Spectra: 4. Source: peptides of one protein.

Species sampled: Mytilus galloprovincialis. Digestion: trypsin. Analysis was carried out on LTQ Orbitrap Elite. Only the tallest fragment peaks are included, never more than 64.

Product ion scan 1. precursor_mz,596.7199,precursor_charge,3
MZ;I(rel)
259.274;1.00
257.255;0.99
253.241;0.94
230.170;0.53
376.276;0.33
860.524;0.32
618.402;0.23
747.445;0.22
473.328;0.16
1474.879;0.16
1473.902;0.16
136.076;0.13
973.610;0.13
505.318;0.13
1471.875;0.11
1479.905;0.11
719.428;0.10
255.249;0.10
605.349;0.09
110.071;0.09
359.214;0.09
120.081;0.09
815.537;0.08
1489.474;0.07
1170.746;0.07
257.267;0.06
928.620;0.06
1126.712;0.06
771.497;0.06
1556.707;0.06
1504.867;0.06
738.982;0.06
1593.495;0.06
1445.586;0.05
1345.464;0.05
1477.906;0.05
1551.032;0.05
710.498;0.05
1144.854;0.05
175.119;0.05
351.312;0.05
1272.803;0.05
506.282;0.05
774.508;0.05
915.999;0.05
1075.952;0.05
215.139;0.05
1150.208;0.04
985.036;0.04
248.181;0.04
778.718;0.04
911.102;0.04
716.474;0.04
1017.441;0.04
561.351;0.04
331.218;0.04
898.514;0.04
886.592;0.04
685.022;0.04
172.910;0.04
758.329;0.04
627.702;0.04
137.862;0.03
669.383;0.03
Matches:
* (tmt)-EK(tmt)VILELEK(tmt)	99%
Matched peaks:
376.276 y1
505.318 y2
618.402 y3
747.445 y4
860.524 y5
973.610 y6
359.214 b1
716.474 b2
815.537 b3
928.620 b4
1170.746 b6
331.218 a1
230.170 whole tag

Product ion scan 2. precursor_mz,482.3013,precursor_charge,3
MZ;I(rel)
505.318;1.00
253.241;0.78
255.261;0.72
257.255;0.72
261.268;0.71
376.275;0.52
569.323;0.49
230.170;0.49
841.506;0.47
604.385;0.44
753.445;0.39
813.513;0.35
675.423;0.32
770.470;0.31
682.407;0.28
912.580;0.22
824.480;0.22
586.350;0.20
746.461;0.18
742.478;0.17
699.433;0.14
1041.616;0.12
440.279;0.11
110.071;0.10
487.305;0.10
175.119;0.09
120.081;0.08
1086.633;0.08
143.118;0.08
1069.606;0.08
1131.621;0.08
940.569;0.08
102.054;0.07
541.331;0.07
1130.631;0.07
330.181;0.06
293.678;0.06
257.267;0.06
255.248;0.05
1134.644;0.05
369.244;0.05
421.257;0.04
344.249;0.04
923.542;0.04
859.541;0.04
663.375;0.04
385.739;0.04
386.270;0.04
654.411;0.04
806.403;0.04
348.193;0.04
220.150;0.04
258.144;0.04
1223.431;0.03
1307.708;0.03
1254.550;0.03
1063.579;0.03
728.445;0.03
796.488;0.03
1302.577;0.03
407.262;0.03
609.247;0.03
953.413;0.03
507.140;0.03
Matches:
* (tmt)-RAELAAVEK(tmt)	99%
Matched peaks:
376.275 y1
505.318 y2
604.385 y3
675.423 y4
746.461 y5
859.541 y6
386.270 b1
586.350 b3
293.678 b3²⁺
699.433 b4
770.470 b5
385.739 b5²⁺
841.506 b6
421.257 b6²⁺
940.569 b7
487.305 y2-H2O
728.445 y5-H2O
1041.616 y8-H2O
440.279 b2-NH3
220.150 b2-H2O²⁺
569.323 b3-NH3
682.407 b4-NH3
753.445 b5-NH3
824.480 b6-NH3
923.542 b7-NH3
742.478 a5
813.513 a6
912.580 a7
102.054 imm E
230.170 whole tag

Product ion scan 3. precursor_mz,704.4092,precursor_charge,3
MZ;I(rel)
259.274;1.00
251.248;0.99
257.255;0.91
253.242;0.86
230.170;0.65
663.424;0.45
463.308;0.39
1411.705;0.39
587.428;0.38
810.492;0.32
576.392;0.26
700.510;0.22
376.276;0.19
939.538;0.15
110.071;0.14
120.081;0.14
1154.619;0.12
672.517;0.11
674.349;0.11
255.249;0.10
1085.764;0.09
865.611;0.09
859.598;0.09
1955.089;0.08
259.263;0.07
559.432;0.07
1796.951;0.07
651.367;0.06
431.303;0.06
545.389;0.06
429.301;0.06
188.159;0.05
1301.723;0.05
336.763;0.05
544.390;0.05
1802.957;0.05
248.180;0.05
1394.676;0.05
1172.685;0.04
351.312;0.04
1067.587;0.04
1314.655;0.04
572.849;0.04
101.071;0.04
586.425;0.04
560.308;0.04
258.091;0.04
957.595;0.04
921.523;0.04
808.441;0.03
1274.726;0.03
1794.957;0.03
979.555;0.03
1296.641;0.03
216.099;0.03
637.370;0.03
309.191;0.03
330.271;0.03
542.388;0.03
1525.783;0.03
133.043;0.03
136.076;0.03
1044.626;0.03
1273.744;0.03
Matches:
* (tmt)-K(tmt)IPC(cam)SQEFSLSK(tmt)	99%
Matched peaks:
376.276 y1
463.308 y2
576.392 y3
663.424 y4
810.492 y5
939.538 y6
1067.587 y7
1154.619 y8
1314.655 y9
1411.705 y10
587.428 b1
700.510 b2
957.595 b4
1044.626 b5
1172.685 b6
1301.723 b7
651.367 b7²⁺
921.523 y6-H2O
1296.641 y9-H2O
1394.676 y10-NH3
559.432 a1
672.517 a2
101.071 imm Q
120.081 imm F
133.043 imm C(cam)
230.170 whole tag

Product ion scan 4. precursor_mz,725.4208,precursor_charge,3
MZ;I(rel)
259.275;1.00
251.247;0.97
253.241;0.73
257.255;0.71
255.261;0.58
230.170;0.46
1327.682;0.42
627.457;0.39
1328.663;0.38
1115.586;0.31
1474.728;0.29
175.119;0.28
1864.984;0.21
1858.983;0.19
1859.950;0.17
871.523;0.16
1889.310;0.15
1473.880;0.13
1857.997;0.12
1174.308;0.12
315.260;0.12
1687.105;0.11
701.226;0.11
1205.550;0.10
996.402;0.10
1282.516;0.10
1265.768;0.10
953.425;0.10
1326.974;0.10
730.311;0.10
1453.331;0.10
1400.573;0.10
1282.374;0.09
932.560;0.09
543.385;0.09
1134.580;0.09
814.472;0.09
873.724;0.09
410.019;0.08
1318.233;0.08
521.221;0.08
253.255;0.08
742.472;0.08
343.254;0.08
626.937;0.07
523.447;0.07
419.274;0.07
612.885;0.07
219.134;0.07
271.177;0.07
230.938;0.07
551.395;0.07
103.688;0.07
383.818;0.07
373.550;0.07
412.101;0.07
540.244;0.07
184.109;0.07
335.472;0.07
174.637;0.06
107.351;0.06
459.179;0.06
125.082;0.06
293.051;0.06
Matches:
* (tmt)-LK(tmt)FPDEDEDILLLR	99%
Matched peaks:
175.119 y1
627.457 y5
742.472 y6
871.523 y7
1115.586 y9
1327.682 y11
1474.728 y12
343.254 b1
271.177 y2-NH3
315.260 a1
230.170 whole tag

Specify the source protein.
Dynein axonemal heavy chain 7 (MGAL_10B016039, A0A8B6FCI2).